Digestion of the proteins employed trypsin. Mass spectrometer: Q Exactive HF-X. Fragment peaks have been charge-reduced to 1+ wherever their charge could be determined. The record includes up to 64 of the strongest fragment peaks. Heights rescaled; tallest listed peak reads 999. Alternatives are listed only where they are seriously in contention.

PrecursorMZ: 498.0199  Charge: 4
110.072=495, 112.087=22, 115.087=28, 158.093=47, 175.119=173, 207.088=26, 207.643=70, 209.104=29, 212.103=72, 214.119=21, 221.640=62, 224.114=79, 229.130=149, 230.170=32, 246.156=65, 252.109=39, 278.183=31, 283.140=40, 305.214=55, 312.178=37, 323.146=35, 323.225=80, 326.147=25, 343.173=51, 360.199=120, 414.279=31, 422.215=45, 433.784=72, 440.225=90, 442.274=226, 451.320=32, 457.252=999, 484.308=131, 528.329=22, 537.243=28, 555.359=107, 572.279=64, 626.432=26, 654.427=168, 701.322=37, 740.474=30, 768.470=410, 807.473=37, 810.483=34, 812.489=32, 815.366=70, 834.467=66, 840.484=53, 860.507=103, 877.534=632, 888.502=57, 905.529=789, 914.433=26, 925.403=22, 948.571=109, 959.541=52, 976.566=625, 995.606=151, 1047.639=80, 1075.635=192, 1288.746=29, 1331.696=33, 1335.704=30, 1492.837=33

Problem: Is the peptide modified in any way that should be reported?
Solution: Yes, this peptide has a TMTpro tag on the N-terminus.

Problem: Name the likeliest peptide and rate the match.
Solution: {"[TMTpro]-HIVNHAVVNEDPNAR": "near certain"}

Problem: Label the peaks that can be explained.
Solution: y1 175.119, y2 246.156, y3 360.199, y4 457.252, y4(2+) 229.130, y5 572.279, y6 701.322, y7 815.366, y8 914.433, b1 442.274, b1(2+) 221.640, b2 555.359, b2(2+) 278.183, b3 654.427, b4 768.470, b5 905.529, b6 976.566, b7 1075.635, b9 1288.746, y1-NH3 158.093, y3-NH3 343.173, y4-NH3 440.225, b5-NH3 888.502, b6-NH3 959.541, a1 414.279, a3 626.432, a4 740.474, a5 877.534, a6 948.571, a7 1047.639, internal HA 209.104, internal PN 212.103, internal VN 214.119, internal NH-CO 224.114, internal NH 252.109, internal PNA 283.140, internal NHA 323.146, internal VNHA 422.215, immonium H 110.072, immonium R-NH3 112.087, intact tag 305.214

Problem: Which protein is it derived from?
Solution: Kinesin-like protein KIF13B (KIF13B, Q9NQT8), residues 352 to 366.

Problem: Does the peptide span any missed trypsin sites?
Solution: No missed cleavages.